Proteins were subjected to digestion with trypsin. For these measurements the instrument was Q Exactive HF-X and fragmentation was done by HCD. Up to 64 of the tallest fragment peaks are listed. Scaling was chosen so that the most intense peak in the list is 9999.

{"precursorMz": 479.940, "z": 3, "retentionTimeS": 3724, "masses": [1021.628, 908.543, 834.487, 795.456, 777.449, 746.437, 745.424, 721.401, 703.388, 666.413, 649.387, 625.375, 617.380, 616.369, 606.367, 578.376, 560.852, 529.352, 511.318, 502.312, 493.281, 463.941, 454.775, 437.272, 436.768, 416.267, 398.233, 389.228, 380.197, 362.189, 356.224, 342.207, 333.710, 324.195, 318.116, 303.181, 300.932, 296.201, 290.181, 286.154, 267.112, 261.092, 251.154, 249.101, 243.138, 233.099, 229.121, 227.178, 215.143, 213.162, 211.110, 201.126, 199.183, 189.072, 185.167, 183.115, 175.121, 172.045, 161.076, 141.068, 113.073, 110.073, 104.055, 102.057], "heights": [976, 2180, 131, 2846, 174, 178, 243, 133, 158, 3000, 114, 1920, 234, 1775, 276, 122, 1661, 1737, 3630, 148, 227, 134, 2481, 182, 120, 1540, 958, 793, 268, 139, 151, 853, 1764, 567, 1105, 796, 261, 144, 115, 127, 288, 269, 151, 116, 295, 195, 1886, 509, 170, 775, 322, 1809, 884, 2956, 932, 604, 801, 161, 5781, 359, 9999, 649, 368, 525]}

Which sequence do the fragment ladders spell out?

The precursor sits at m/z 479.940 with charge 3+, so the neutral mass is 1436.798 Da.

y ladder, read from the C-terminal end, beginning with water plus a proton (19.018):
y1 175.121: +156.103 = R
y2 303.181: +128.060 = Q
y3 416.267: +113.086 = L/I
y4 529.352: +113.085 = L/I
y5 666.413: +137.061 = H
y6 795.456: +129.043 = E
y7 908.543: +113.087 = L/I
y8 1021.628: +113.085 = L/I
Taking the last y ion from MH+ leaves 416.18 = an unassigned stretch

b series (read from the N-terminus; start 1.007, a proton):
b2 189.072: +188.065 = a gap, perhaps G + M, or S + T
b3 318.116: +129.044 = E

b 318.116 plus y 1021.628 differs from the neutral mass plus two protons by 99.07 = V

Partial sequence: [188.065]EVLLEHLLQR. L stands for leucine or isoleucine, which have the same mass.

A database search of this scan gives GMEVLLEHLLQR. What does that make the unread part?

The gap of 188.065 is GM, calculated 188.062.
Total: 1436.781 Da calculated, 1436.798 Da from the precursor.

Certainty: 99%
Annotation: y1 175.121 | y2 303.181 | y3 416.267 | y4 529.352 | y5 666.413 | y5²⁺ 333.710 | y6 795.456 | y6²⁺ 398.233 | y7 908.543 | y7²⁺ 454.775 | y8 1021.628 | y8²⁺ 511.318 | y9²⁺ 560.852 | y10²⁺ 625.375 | b2 189.072 | b3 318.116 | y2-NH3 286.154 | y5-NH3 649.387 | y6-H2O 777.449 | y6-H2O²⁺ 389.228 | y8-H2O²⁺ 502.312 | y10-H2O²⁺ 616.369 | a2 161.076 | internal VL-CO 185.167 | internal LL-CO 199.183 | internal EV-CO 201.126 | internal EV-H2O 211.110 | internal VL 213.162 | internal LE-CO 215.143 | internal LL 227.178 | internal EV 229.121 | internal ME-CO 233.099 | internal LE 243.138 | internal EH-H2O 249.101 | internal HL 251.154 | internal ME 261.092 | internal EH 267.112 | internal EVL-H2O 324.195 | internal EVL 342.207 | internal LLE 356.224 | internal LEH-H2O 362.189 | internal LEH 380.197 | internal LLEH 493.281 | imm E 102.057 | imm M 104.055 | imm H 110.073